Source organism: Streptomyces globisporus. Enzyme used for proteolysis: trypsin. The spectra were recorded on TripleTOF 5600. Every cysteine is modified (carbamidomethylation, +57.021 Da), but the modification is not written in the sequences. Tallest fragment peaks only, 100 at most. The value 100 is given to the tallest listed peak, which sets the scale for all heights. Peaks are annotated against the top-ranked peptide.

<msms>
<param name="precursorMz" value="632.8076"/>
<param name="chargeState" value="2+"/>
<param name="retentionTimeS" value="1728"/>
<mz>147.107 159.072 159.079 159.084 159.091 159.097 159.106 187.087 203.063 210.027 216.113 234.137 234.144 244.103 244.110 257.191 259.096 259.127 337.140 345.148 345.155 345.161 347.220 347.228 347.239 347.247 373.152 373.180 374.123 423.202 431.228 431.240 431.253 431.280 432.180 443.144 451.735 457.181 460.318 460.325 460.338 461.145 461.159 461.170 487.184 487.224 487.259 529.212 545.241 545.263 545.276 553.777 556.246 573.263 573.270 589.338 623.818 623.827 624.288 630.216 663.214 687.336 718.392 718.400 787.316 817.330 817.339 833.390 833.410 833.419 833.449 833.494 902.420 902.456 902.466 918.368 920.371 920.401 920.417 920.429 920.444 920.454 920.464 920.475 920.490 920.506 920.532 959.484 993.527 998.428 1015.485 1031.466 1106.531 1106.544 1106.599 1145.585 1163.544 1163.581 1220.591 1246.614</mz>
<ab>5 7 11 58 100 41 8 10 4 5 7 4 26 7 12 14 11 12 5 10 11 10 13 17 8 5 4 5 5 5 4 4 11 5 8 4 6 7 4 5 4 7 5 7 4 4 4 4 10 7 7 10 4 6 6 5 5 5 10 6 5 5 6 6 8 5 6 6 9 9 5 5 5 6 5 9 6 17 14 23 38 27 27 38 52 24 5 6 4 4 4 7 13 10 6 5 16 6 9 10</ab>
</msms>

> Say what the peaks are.
159.091 is immonium W, 920.454 is y8+, 234.144 is y2+, 347.228 is y3+, 1163.544 is y10+, 1106.531 is y9+, 159.079 is b2+, 345.155 is b3+, 553.777 is y9++, 624.288 is parent-NH3++, 918.368 is b8+, 833.419 is y7+, 432.180 is b4+, 545.263 is y9-NH3++, 1031.466 is b9+, 902.456 is y8-H2O+, 451.735 is y8-H2O++, 573.270 is y10-H2O++, 718.400 is y6+, 529.212 is b5-H2O+, 460.318 is y4+

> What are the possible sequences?
TGWSDEEILSK - 99%